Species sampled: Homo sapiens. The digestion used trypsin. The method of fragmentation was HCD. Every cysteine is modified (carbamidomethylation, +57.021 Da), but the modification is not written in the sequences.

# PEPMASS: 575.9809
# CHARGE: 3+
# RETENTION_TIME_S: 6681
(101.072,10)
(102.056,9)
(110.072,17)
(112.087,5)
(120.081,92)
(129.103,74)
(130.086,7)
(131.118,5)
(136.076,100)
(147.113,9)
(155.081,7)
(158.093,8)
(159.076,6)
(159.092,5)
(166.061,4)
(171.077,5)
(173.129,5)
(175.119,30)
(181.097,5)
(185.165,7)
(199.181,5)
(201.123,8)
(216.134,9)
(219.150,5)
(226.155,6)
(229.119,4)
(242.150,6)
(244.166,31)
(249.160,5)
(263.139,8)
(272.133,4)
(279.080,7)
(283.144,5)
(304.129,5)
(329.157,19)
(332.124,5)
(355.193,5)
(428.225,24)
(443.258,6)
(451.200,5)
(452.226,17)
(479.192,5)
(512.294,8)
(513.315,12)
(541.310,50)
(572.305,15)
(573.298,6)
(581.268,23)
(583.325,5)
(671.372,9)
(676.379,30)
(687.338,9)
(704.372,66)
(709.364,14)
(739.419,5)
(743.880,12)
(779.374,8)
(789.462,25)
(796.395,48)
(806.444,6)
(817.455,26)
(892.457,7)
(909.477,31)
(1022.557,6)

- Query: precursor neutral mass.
  1724.921 Da [(m/z − 1.00728) × 3].

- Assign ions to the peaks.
  175.119 y1 +R
452.226 y3 +YN
581.268 y4 +E
709.364 y5 +K
796.395 y6 +S
909.477 y7 +L
1022.557 y8 +I
329.157 b3 +RGD
428.225 b4 +V
541.310 b5 +I
704.372 b6 +Y
817.455 b7 +I
158.093 y1-NH3
272.133 y2-NH3
779.374 y6-NH3
892.457 y7-NH3
513.315 a5
676.379 a6
789.462 a7
173.129 internal LS-CO
201.123 internal LS
216.134 internal SK
102.056 immonium E
112.087 immonium R-NH3
136.076 immonium Y

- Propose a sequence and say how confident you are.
  RGDVIYILSKEYNR
Certainty: 99%

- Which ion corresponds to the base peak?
  The ion immonium Y gives the peak at m/z 136.076; it corresponds to the immonium ion of tyrosine.

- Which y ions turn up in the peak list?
  y1, y3, y4, y5, y6, y7 and y8.